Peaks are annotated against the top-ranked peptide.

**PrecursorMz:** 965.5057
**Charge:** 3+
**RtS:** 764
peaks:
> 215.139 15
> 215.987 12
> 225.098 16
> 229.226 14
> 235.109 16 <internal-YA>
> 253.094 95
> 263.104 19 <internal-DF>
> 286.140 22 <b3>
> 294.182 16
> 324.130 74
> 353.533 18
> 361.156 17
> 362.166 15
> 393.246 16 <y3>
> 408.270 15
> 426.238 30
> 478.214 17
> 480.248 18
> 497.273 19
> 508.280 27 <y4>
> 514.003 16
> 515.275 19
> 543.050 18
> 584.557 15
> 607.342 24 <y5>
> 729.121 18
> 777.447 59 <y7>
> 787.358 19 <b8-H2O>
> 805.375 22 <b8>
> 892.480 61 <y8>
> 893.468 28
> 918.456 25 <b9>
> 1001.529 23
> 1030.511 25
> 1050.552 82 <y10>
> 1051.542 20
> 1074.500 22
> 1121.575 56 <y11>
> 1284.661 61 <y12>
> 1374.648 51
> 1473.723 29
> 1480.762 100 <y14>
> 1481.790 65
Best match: GVESGIDFIAPLNTPVYASADGIVDFVK (90%)
Mods: none | Formula: C133H204N30O42 | Monoisotopic mass: 2893.4749 Da | Matched intensity: 45% | Backbone bonds with an ion: 12 of 27 | Order not fixed by the main ion series: G1-E3, S4-F8, A10-T14, P15-V16, S19-A20, G22-I23, F26-K28
Probably mixed in: DHATFNFLQWYVSEQHEEEVLFK (3+, m/z 966.13): b2 253.094; y2 294.182; b3 324.130; b9 1074.500; y11 1374.648; y12 1473.723

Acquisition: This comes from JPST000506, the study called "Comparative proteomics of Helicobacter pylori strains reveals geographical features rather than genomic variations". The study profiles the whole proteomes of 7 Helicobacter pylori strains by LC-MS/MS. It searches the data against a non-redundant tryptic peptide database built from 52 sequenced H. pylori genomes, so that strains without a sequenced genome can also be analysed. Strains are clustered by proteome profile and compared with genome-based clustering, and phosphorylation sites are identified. Conditions of this sample: organism: Helicobacter pylori. Protein cleavage by trypsin.